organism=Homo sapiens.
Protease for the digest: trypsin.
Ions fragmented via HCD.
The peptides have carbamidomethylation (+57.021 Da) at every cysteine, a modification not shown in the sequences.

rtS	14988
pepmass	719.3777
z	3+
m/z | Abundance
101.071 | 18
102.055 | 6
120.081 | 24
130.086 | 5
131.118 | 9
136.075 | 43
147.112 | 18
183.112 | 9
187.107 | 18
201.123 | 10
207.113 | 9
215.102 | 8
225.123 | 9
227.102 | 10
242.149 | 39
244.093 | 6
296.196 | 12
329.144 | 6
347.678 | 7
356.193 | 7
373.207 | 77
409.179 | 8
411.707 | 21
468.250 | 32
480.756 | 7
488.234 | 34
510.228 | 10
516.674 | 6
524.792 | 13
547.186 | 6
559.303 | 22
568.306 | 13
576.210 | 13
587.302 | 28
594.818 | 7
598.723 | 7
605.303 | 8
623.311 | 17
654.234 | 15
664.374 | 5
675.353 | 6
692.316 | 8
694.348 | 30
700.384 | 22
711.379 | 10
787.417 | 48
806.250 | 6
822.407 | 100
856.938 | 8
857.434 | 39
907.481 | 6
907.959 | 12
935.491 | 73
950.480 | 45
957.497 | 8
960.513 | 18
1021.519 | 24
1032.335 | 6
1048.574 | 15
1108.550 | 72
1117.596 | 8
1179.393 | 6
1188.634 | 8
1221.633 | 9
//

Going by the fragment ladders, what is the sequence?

For precursor m/z 719.3777 and charge 3+: neutral mass 2155.111 Da.

Here is the y series, read from the C-terminus and starting from water plus a proton (19.018):
y1 147.112: +128.094 = K
y3 373.207: +226.095 = maybe E + P; order not shown
y4 488.234: +115.027 = D
y5 587.302: +99.068 = V
y6 700.384: +113.082 = L/I
y7 787.417: +87.033 = S
y8 950.480: +163.063 = Y
y9 1021.519: +71.039 = A
y10 1108.550: +87.031 = S
y11 1221.633: +113.083 = L/I
Step from the last y ion to MH+: 934.49 = a stretch that the mass alone does not identify

Series: b; read from: N-terminus; start: a proton (1.007):
b ion 409.179: +408.172 = a stretch that the mass alone does not identify
b ion 510.228: +101.049 = T
b ion 623.311: +113.083 = L/I
b ion 694.348: +71.037 = A
b ion 822.407: +128.059 = Q
b ion 935.491: +113.084 = L/I
b ion 1048.574: +113.083 = L/I

Partial sequence: [gap 408.172]TLAQLLSAYSLVD[gap 226.095]K. I and L are not distinguished.

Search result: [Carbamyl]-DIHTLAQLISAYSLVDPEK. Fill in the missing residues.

408.172: [Carbamyl]-DIH, 408.176 by calculation
226.095: PE, 226.095 by calculation
Total: 2155.116 Da calculated, 2155.111 Da from the precursor.

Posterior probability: 99%
Identified fragments:
147.112,y1
373.207,y3
187.107,y3^2
488.234,y4
587.302,y5
700.384,y6
787.417,y7
950.480,y8
1021.519,y9
1108.550,y10
1221.633,y11
409.179,b3
510.228,b4
623.311,b5
694.348,b6
347.678,b6^2
822.407,b7
411.707,b7^2
935.491,b8
468.250,b8^2
1048.574,b9
524.792,b9^2
568.306,b10^2
130.086,y1-NH3
605.303,b5-H2O
1117.596,b10-H2O
559.303,b10-H2O^2
1188.634,b11-H2O
594.818,b11-H2O^2
183.112,IS-H2O internal
201.123,IS internal
215.102,VD internal
227.102,PE internal
242.149,QL internal
101.071,imm(Q)
102.055,imm(E)
136.075,imm(Y)